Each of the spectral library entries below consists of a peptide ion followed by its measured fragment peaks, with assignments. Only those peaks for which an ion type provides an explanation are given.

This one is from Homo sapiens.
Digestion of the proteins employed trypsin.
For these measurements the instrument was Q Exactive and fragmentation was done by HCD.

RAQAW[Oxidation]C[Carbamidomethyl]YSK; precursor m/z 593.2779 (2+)
(129.102, 704) "y_1-H2O";
(130.086, 420) "y_1-NH3";
(133.043, 431) "imm(C(cam))";
(136.076, 999) "imm(Y)";
(147.113, 641) "y_1";
(216.134, 204) "y_2-H2O";
(234.145, 723) "y_2";
(251.102, 76) "int. YS";
(315.161, 134) "b_5^2";
(356.204, 78) "b_3";
(395.176, 80) "b_6^2";
(397.208, 105) "y_3";
(399.245, 128) "a_4";
(427.240, 420) "b_4";
(557.235, 88) "y_4";
(584.270, 246) "prec-H2O^2";
(584.768, 342) "prec-NH3^2";
(601.323, 98) "a_5";
(629.314, 747) "b_5";
(741.304, 67) "y_5-H2O";
(761.348, 332) "a_6";
(789.345, 754) "b_6";
(924.412, 826) "a_7";
(952.402, 433) "b_7";
(1011.444, 322) "y_8-H2O";
(1039.436, 403) "b_8"
Match probability: 0.90

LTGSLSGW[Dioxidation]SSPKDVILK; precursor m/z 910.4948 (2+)
(129.102, 232) "y_1-H2O";
(130.086, 146) "y_1-NH3";
(147.113, 338) "y_1";
(187.144, 145) "a_2";
(215.139, 192) "b_2";
(226.155, 57) "int. PK";
(228.097, 82) "int. TGS-H2O";
(242.186, 79) "y_2-H2O";
(246.108, 93) "int. TGS";
(254.150, 100) "b_3-H2O";
(260.197, 462) "y_2";
(331.198, 101) "a_4";
(341.182, 369) "b_4-H2O";
(359.192, 265) "b_4";
(373.281, 174) "y_3";
(428.214, 61) "int. SPKD";
(440.249, 64) "int. PKDV";
(444.281, 193) "a_5";
(454.265, 130) "b_5-H2O";
(472.276, 86) "b_5";
(472.348, 187) "y_4";
(541.297, 59) "b_6-H2O";
(553.334, 171) "int. PKDVI";
(587.375, 106) "y_5";
(631.341, 80) "y_11^2";
(666.417, 165) "int. PKDVIL";
(674.865, 173) "y_12^2";
(724.355, 71) "b_14^2";
(731.402, 171) "y_13^2";
(774.916, 135) "y_14^2";
(803.426, 417) "y_15^2";
(812.522, 375) "y_7";
(853.950, 306) "y_16^2";
(899.555, 227) "y_8";
(901.488, 220) "prec-H2O^2";
(986.586, 290) "y_9";
(990.449, 92) "b_10-H2O";
(1187.629, 139) "y_10-NH3";
(1204.655, 106) "y_10";
(1261.677, 588) "y_11";
(1348.713, 999) "y_12";
(1447.706, 170) "b_14";
(1461.793, 193) "y_13";
(1560.787, 209) "b_15";
(1605.849, 161) "y_15";
(1673.880, 70) "b_16"
Match probability: 0.90